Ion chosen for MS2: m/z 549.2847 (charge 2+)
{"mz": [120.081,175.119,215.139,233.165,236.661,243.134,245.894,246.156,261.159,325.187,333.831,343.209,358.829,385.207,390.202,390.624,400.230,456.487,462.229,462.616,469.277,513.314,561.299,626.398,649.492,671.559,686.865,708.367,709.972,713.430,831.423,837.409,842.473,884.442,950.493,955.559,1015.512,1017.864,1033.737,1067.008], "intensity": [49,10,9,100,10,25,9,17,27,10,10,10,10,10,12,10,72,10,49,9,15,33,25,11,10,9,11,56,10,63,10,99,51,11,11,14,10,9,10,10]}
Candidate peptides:
1. FLEFVSEAR - firm, 99%
PTMs: none | Elemental formula: C51H76N12O15 | Theoretical neutral mass: 1096.5553 Da | Error: -0.4 ppm | Share of listed intensity explained: 52% | Bonds covered: 7 of 8 | Observed mass: 1096.555 Da | Residues whose order the peaks leave open: S6-E7
Peak annotations:
- F immonium, 120.081
- y1+, 175.119
- LE-CO internal, 215.139
- a2+, 233.165
- LE internal, 243.134
- y2+, 246.156
- b2+, 261.159
- b3+, 390.202
- y4+, 462.229
- y5+, 561.299
- y6+, 708.367
- y7+, 837.409
- y8+, 950.493
Apparently also in the isolation window: AALESLLGPAR (2+, m/z 549.32): y3+ 343.209, b4+ 385.207, y4+ 400.230, y5+ 513.314, y6+ 626.398, y7+ 713.430, y8+ 842.473, y9+ 955.559

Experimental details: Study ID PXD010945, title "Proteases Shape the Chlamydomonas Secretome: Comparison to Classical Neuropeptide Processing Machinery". The sample analysed here came from Chlamydomonas reinhardtii. Recorded for this sample: material: soluble secretome of mating gametes; extract: SDS-PAGE gel slice, tryptic digest. Protease for the digest: trypsin. Mass spectrometer used: Orbitrap Fusion.